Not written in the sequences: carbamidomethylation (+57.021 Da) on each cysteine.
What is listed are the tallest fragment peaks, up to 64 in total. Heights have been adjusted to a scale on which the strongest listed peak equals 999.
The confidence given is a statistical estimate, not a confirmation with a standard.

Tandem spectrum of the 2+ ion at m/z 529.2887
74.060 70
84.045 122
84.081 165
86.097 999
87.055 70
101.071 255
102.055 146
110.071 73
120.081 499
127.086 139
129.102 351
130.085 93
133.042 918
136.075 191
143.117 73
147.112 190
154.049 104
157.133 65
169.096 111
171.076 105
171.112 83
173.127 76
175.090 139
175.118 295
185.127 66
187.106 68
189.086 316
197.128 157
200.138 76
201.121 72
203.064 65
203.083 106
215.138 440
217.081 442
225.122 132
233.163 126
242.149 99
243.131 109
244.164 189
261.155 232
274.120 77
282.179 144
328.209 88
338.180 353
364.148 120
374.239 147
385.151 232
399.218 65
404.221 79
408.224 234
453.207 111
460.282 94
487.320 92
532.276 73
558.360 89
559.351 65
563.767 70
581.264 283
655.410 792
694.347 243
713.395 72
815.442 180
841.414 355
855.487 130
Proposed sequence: ELCPALLNK
Assignment confidence: 99%
Error: -0.9 ppm | Backbone bonds with an ion: 7 of 8 | Observed mass: 1056.563 Da
Annotation: 84.045 (immonium E-H2O) | 84.081 (immonium K-NH3) | 86.097 (immonium L/I) | 87.055 (immonium N) | 102.055 (a1) | 129.102 (y1-H2O) | 130.085 (y1-NH3) | 133.042 (immonium C(cam)) | 147.112 (y1) | 215.138 (a2) | 225.122 (b2-H2O) | 243.131 (b2) | 244.164 (y4++) | 261.155 (y2) | 282.179 (int(PAL)) | 328.209 (y6++) | 374.239 (y3) | 385.151 (b3-H2O) | 408.224 (y7++) | 487.320 (y4) | 558.360 (y5) | 655.410 (y6) | 815.442 (y7)

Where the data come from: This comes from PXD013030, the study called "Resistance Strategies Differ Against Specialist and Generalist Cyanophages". Recorded for this sample: organism: Synechococcus; treatment: cyanophage infection. Digest: trypsin. Spectra were acquired by HCD fragmentation; the instrument was Q Exactive.